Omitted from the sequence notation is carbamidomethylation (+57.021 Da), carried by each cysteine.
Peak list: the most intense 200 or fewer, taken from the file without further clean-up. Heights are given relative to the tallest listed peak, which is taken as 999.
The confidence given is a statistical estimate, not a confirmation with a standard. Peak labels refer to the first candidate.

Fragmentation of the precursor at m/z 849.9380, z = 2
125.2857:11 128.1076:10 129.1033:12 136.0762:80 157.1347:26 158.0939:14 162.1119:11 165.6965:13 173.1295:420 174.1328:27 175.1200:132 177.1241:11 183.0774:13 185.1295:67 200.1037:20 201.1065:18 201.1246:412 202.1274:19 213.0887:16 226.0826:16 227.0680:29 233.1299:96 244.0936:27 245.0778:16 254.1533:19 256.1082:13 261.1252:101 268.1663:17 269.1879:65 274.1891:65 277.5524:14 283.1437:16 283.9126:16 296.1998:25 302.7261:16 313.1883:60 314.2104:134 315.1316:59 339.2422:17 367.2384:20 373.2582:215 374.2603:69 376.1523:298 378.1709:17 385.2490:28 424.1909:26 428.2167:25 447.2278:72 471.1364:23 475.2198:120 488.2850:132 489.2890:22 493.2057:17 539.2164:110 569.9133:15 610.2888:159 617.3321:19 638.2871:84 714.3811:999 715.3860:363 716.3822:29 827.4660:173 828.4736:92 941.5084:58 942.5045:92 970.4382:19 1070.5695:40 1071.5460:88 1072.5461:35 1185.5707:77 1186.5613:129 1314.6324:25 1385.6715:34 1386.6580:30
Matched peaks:
- 175.1200: y1+ +R
- 274.1891: y2+ +V
- 373.2582: y3+ +V
- 488.2850: y4+ +D
- 617.3321: y5+ +E
- 714.3811: y6+ +P
- 827.4660: y7+ +L
- 942.5045: y8+ +N[Deamidated]
- 1071.5460: y9+ +E
- 1186.5613: y10+ +D
- 1314.6324: y11+ +Q
- 1385.6715: y12+ +A
- 201.1246: b2+ +TV
- 314.2104: b3+ +I
- 385.2490: b4+ +A
- 158.0939: y1-NH3+
- 296.1998: b3-H2O+
- 367.2384: b4-H2O+
- 173.1295: a2+
- 157.1347: int IA-CO
- 185.1295: int IA
- 200.1037: int AQ
- 227.0680: int DE-H2O
- 244.0936: int QD
- 245.0778: int DE
- 313.1883: int IAQ
- 315.1316: int AQD
- 428.2167: int IAQD
- 174.1328: a2+ isotope
- 202.1274: b2+ isotope
- 374.2603: y3+ isotope
- 489.2890: y4+ isotope
- 715.3860: y6+ isotope
- 828.4736: y7+ isotope
- 1072.5461: y9+ isotope
Hits:
* TVIAQDEN[Deamidated]LPEDVVR	90%
* TVIAQ[Deamidated]DENLPEDVVR	10%
The doubt is over which residue is modified.
PTMs: deamidation on N8
Formula: C72H119N19O28
Matched intensity: 70%
Bonds covered: 13 of 14
Protein match: Serine/threonine-protein kinase ULK4 (ULK4, Q96C45)
Precursor neutral mass: 1697.861 Da
Residues whose order the peaks leave open: T1-V2

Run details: In terms of species, the sample is from Homo sapiens. Enzyme used for proteolysis: trypsin. Fragmentation was done with HCD.